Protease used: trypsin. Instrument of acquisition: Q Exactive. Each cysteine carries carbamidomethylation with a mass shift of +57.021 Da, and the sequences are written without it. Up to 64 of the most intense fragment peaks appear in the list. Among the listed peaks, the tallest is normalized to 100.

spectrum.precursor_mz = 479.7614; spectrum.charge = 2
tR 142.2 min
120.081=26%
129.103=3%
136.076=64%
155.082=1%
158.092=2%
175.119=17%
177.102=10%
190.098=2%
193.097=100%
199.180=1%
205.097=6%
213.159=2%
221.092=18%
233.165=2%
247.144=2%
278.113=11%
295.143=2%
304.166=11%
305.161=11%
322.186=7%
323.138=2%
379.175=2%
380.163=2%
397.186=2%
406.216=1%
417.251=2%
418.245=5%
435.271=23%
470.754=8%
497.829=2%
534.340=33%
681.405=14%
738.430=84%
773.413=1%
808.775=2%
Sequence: GYGFVLFR
ID confidence: very strong
Modifications: none; Elemental formula: C48H67N11O10; Monoisotopic mass: 957.5072 Da; Precursor error: +1.1 ppm; Backbone bonds with an ion: 6 of 7; Measured neutral mass: 957.508 Da; Order taken from the database: G1-Y2
Fragment matches:
175.119  y1
322.186  y2
435.271  y3
534.340  y4
681.405  y5
738.430  y6
221.092  b2
278.113  b3
158.092  y1-NH3
305.161  y2-NH3
418.245  y3-NH3
193.097  a2
470.754  prec-H2O(2+)
177.102  int(GF-CO)
205.097  int(GF)
213.159  int(VL)
247.144  int(FV)
304.166  int(GFV)
417.251  int(GFVL)
120.081  Imm-F
136.076  Imm-Y